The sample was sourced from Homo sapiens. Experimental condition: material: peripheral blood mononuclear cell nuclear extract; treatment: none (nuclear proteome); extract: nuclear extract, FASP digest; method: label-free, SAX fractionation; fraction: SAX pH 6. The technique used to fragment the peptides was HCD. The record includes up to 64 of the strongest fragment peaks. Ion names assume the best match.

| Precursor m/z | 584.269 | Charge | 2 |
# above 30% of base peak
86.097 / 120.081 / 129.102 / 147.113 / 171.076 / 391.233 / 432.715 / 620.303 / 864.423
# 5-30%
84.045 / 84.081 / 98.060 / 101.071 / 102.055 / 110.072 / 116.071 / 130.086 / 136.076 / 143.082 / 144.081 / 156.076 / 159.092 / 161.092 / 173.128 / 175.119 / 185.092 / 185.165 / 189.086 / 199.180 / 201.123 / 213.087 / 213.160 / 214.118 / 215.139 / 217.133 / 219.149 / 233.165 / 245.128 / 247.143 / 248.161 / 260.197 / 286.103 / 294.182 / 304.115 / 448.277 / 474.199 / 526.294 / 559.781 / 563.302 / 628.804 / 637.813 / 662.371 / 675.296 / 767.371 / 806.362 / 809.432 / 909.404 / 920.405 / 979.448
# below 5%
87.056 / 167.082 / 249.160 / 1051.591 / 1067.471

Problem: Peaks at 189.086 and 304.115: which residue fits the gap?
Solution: A gap of 115.029 fits aspartate (D), residue mass 115.027.

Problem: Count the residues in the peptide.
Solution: It has 11 residues.

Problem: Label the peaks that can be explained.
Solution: 147.113 (y1), 294.182 (y2), 391.233 (y3), 620.303 (y6), 767.371 (y7), 864.423 (y8), 432.715 (y8²⁺), 979.448 (y9), 189.086 (b2), 304.115 (b3), 129.102 (y1-H2O), 130.086 (y1-NH3), 171.076 (b2-H2O), 286.103 (b3-H2O), 161.092 (a2), 185.092 (DP-CO internal), 213.087 (DP internal), 217.133 (PF-CO internal), 245.128 (PF internal), 474.199 (PFGGD internal), 84.081 (K-NH3 immonium), 120.081 (F immonium)

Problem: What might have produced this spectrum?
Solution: STDPFGGDPFK (confidence 99%)

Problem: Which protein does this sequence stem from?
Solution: Epidermal growth factor receptor substrate 15-like 1 (EPS15L1, Q9UBC2), residues 654 to 664.

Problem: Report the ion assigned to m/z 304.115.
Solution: At m/z 304.115 the ion is b3, which denotes the first 3 residues (STD), charge 1+.

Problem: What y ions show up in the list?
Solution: y1, y2, y3, y6, y7, y8 and y9.